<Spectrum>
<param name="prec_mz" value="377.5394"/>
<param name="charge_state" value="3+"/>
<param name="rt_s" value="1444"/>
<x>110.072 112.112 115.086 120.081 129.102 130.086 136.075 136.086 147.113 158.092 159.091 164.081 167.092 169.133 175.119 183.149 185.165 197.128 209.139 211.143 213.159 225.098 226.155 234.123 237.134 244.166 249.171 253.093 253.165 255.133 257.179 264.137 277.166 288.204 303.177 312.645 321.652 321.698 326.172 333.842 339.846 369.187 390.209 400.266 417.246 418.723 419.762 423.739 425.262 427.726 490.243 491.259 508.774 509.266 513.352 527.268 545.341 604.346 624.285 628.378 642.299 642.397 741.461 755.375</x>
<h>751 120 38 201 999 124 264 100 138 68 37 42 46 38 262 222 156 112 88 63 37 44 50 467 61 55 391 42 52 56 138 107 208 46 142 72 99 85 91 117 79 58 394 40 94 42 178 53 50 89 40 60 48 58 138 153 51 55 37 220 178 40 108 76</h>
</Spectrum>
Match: (+26)-IHVIDHSGAR (0.80)
Identified fragments:
- y1, 175.12
- y3, 303.18
- y4, 390.21
- y5, 527.27
- y5 2+, 264.14
- y6, 642.30
- y6 2+, 321.65
- y7, 755.38
- y8 2+, 427.73
- b2, 277.17
- b5, 604.35
- y1-NH3, 158.09
- y5-H2O, 509.27
- y5-H2O 2+, 255.13
- y6-H2O, 624.29
- y6-H2O 2+, 312.65
- y7-H2O 2+, 369.19
- y8-H2O 2+, 418.72
- a1, 112.11
- a2, 249.17
- Imm-H, 110.07

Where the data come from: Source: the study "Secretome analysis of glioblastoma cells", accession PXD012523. The sample was obtained from Homo sapiens. Experimental condition: strain: LN308 glioblastoma cell line; material: conditioned medium (secretome); medium: serum-free DMEM; extract: ethanol-precipitated proteins, tryptic digest. Protein digestion was performed with trypsin. Run on Q Exactive, fragmented with HCD.